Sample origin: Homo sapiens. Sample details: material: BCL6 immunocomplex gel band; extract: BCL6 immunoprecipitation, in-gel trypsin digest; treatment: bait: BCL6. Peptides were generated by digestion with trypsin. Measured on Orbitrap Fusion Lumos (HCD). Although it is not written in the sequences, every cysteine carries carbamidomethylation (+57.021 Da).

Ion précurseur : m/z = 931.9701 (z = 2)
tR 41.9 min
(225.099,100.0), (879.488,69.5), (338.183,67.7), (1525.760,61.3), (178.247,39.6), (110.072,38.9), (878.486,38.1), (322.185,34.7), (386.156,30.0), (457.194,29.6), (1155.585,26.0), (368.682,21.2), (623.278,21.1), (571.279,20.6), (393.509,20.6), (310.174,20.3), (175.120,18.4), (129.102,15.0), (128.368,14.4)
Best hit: SHLPVSSLLFSDEEFR
Reliability: 90%
Modifications: none; Theoretical neutral mass: 1861.9210 Da; Precursor mass error: +2.5 ppm; Share of listed intensity explained: 51%; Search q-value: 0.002; From protein: B-cell lymphoma 6 protein (BCL6, P41182); Measured neutral mass: 1861.926 Da
Fragment ions: [(110.072, "immonium H"), (175.120, "y1"), (225.099, "b2"), (322.185, "y2"), (338.183, "b3"), (1155.585, "y9"), (1525.760, "y13")]